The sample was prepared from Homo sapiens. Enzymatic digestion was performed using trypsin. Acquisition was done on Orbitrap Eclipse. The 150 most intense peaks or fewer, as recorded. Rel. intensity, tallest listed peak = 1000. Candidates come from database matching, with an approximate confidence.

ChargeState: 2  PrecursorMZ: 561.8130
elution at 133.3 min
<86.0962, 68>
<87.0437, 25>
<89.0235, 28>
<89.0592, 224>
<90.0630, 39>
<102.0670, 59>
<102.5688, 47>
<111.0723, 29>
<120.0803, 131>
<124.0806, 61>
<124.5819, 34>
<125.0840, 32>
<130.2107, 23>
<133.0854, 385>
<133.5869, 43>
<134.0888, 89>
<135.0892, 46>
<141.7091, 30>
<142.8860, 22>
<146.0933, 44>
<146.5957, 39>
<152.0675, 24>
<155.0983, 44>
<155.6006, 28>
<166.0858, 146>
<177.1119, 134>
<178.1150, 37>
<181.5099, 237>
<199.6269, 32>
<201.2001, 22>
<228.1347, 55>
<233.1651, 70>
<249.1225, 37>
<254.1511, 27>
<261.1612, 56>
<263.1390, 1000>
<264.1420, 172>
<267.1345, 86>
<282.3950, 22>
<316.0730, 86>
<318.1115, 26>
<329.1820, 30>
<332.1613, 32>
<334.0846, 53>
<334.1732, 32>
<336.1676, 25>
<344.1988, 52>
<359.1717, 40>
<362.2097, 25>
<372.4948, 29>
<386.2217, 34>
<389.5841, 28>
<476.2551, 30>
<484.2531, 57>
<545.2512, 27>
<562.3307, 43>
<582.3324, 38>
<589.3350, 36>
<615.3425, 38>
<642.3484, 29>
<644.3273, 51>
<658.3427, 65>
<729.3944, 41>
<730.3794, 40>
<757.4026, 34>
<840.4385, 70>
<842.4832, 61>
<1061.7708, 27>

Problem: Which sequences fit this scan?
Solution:
1. IFTLNLSAPF, 99%

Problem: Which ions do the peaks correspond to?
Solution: y2 263.1390, y2 isotope 264.1420, y1 166.0858, F immonium 120.0803, a2 233.1651, L/I immonium 86.0962, b8-H2O 842.4832, b2 261.1612, b3-H2O 344.1988, b5 589.3350, y3 334.1732, internal TLN 329.1820, b3 362.2097

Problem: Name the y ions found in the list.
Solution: y1, y2 and y3.